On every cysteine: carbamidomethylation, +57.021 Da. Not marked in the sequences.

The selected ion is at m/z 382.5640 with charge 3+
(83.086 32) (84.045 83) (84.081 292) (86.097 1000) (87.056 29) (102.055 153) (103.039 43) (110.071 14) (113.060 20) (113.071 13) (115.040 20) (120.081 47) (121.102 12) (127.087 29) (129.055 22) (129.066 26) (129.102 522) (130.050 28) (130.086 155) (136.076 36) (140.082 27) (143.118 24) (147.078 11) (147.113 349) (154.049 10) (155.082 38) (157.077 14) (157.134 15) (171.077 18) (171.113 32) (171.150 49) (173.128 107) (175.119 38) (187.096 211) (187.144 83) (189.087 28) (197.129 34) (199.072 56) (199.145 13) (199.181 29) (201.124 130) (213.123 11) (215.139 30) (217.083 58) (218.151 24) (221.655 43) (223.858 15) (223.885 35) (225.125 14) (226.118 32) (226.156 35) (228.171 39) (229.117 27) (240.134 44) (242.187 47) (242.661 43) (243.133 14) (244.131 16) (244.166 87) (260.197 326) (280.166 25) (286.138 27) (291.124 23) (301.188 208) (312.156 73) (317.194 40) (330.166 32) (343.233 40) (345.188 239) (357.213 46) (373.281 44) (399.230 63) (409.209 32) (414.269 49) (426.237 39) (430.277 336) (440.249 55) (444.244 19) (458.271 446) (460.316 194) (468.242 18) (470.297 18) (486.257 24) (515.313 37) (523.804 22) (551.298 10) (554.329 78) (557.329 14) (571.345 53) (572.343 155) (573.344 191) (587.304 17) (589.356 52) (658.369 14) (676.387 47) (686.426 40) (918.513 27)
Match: VKELSESILK
Confidence in the match: firm
Alternatives: none
Precursor error: -0.1 ppm
Cleavages seen: 9 of 9
Protein match: Protein GCN20 (GCN20, P43535)
Stretches of unproven order: none
Fragment ions: y(1) +K (147.113), y(2) +L (260.197), y(3) +I (373.281), y(3)++ (187.144), y(4) +S (460.316), y(5) +E (589.356), y(6) +S (676.387), y(8) +EL (918.513), y(9)++ +K (523.804), b(2) +VK (228.171), b(3) +E (357.213), b(4) +L (470.297), b(5) +S (557.329), y(1)-H2O (129.102), y(1)-NH3 (130.086), y(2)-H2O (242.187), y(4)-H2O++ (221.655), y(5)-H2O (571.345), prec++ (573.344), internal ELS-H2O (312.156), internal ELS (330.166), Imm-E-H2O (84.045), Imm-K-NH3 (84.081), Imm-L/I (86.097), Imm-E (102.055)

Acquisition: The study covers Chlamydomonas reinhardtii and Saccharomyces cerevisiae. Conditions of this sample: material: cell lysate; medium: full medium with 2% glucose; extract: GFP-Trap co-immunoprecipitation, on-bead tryptic digest. Proteolysis: trypsin. The data come from Q Exactive HF. Multiply charged fragments may be listed at their singly charged m/z, since the data were charge-deconvoluted.